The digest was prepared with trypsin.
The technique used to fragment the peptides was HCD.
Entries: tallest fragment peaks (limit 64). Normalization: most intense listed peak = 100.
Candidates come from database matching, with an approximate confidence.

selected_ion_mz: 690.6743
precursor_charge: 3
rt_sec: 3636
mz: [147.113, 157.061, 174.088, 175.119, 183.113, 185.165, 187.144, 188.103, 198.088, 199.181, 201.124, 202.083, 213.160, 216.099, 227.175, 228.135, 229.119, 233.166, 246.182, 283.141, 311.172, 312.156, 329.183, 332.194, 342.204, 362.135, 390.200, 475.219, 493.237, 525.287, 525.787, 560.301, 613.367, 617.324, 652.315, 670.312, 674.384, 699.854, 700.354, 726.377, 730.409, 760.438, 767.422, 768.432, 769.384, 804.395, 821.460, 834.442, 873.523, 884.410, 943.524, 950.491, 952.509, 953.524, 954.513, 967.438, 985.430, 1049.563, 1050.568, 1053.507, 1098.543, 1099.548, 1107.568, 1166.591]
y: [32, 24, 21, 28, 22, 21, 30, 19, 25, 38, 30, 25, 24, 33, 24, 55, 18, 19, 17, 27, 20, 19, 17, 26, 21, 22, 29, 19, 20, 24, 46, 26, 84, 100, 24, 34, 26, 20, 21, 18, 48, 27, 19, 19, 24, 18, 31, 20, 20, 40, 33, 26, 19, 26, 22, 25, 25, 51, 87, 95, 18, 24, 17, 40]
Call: NSDDINSHWQIFPALNAK (strong, 90%)
PTMs: none | Theoretical neutral mass: 2068.9967 Da | Intensity explained: 14% | Cleavages seen: 6 of 17 | Residues whose order the peaks leave open: N1-S2, D3-Q10, P13-L15, N16-A17
Identified fragments: 147.113 y1, 174.088 a2, 201.124 y2-NH3, 202.083 b2, 332.194 y3, 613.367 y6, 760.438 y7, 873.523 y8